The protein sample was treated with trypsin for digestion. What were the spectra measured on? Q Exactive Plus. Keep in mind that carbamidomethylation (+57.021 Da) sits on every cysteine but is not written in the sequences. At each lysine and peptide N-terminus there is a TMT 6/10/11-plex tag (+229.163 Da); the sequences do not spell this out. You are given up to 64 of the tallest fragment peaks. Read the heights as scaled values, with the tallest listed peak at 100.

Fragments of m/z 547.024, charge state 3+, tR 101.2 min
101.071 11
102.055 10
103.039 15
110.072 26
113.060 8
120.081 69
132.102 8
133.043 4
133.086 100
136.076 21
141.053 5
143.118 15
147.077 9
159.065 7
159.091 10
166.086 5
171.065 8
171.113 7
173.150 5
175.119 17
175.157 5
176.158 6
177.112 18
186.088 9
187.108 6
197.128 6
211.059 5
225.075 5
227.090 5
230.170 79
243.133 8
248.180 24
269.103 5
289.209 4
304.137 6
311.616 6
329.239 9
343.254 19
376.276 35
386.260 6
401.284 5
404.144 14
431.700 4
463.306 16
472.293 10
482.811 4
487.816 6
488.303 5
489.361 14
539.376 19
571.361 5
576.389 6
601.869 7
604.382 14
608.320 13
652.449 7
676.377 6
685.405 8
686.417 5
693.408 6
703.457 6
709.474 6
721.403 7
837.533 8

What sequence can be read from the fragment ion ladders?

For precursor m/z 547.024 and charge 3+: neutral mass 1638.050 Da.

y series from the C-terminal end, starting value H2O + H+ (19.018):
y1 376.276: +357.258 = K(+229.16)
y2 489.361: +113.085 = L/I
y3 604.382: +115.021 = D
y4 703.457: +99.075 = V
Last y -> MH+ (whole peptide): 935.60 = a stretch that the mass alone does not identify

The b ions, taken from the N-terminus, build up from a proton (1.007):
b1 343.254: +342.247 = L/I with the terminal +229.16
b3 539.376: +196.122 = possibly P + V (order not shown)
b4 652.449: +113.073 = L/I
b5 709.474: +57.025 = G
b6 837.533: +128.059 = Q

b 837.533 plus y 703.457 differs from the neutral mass plus two protons by 99.07 = V

Together the steps give L[196.122]LGQVVDLK, with each open stretch written as its mass. Leu and Ile weigh the same, so both are written L.

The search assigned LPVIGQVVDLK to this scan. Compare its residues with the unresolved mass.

196.122 = PV (calculated 196.121)
The peptide's calculated mass is 1638.049 Da.

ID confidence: 99%
Assigned peaks: 101.07 [immonium Q] | 230.17 [cleaved tag] | 343.25 [b1] | 376.28 [y1] | 489.36 [y2] | 539.38 [b3] | 604.38 [y3] | 652.45 [b4] | 686.42 [y4-NH3] | 703.46 [y4] | 709.47 [b5] | 837.53 [b6]